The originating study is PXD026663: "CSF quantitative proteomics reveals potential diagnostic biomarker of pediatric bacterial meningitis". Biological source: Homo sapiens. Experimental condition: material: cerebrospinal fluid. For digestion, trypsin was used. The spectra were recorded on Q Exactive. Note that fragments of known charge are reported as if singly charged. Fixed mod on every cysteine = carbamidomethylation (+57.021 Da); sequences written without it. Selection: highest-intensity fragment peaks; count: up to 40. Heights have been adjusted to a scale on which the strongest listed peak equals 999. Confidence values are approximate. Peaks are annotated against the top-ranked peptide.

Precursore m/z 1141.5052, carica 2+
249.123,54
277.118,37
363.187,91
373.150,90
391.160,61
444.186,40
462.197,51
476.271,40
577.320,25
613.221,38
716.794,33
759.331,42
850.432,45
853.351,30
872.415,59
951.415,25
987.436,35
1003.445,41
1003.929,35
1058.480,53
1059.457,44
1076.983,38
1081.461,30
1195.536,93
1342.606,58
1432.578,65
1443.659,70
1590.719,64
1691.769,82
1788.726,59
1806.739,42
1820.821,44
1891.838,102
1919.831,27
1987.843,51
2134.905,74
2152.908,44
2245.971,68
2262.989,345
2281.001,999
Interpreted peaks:
y3	363.187
y4	476.271
y5	577.320
y7	850.432
y8	987.436
y9	1058.480
y10	1195.536
y11	1342.606
y12	1443.659
y13	1590.719
y14	1691.769
y15	1820.821
y16	1891.838
y17++	1003.445
y18++	1076.983
b2	277.118
b3	391.160
b4	462.197
b12	1432.578
b12++	716.794
b14++	853.351
b15	1806.739
b16	1919.831
b17++	1003.929
b3-H2O	373.150
b4-H2O	444.186
b15-H2O	1788.726
b16-H2O++	951.415
b18-H2O++	1059.457
a2	249.123
Putative peptide: EFNAETFTFHADICTLSEK, carrying a sodium ion in place of a proton (+21.982 Da) at an undetermined site (highly likely, 90%)
Protein match: Albumin (ALB, P02768)
Species: Homo sapiens
Observed mass: 2280.996 Da